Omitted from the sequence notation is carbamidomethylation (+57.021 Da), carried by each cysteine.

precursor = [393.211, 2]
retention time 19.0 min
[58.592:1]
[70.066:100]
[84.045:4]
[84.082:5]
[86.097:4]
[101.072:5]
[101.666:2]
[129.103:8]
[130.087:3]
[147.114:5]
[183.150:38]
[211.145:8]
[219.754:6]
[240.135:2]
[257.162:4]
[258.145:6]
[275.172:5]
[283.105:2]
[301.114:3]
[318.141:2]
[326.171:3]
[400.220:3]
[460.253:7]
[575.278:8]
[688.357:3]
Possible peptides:
1. PLDGQQK | 99%
Chemical formula: C33H56N10O12
Share of listed intensity explained: 93%
From protein: Succinate dehydrogenase [ubiquinone] flavoprotein subunit, mitochondrial (SdhA, Q94523)
Taxon: Drosophila melanogaster
Precursor neutral mass: 784.407 Da
Order not shown by the fragments: G4-Q5
Matched peaks:
immonium P 70.066
immonium Q-NH3 84.045
immonium K-NH3 84.082
immonium L/I 86.097
immonium Q 101.072
y1-H2O 129.103
y1-NH3 130.087
y1 147.114
a2 183.150
b2 211.145
y2-H2O 257.162
y2-NH3 258.145
y2 275.172
internal DGQ 301.114
b3 326.171
y4 460.253
y5 575.278
y6 688.357

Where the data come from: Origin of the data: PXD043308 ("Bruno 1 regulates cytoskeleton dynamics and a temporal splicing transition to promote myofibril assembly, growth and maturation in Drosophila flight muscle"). The biological material was derived from Drosophila melanogaster. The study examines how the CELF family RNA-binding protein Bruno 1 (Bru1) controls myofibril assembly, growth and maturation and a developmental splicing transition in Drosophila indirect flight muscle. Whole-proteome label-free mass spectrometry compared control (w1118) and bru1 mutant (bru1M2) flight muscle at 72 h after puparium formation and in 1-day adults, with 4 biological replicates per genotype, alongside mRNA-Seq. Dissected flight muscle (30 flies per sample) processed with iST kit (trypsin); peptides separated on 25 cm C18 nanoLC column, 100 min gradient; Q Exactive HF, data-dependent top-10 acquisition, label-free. Sample details: material: flight muscle. Enzymatic digestion was performed using trypsin. Fragment spectra were generated by HCD and measured on Q Exactive HF.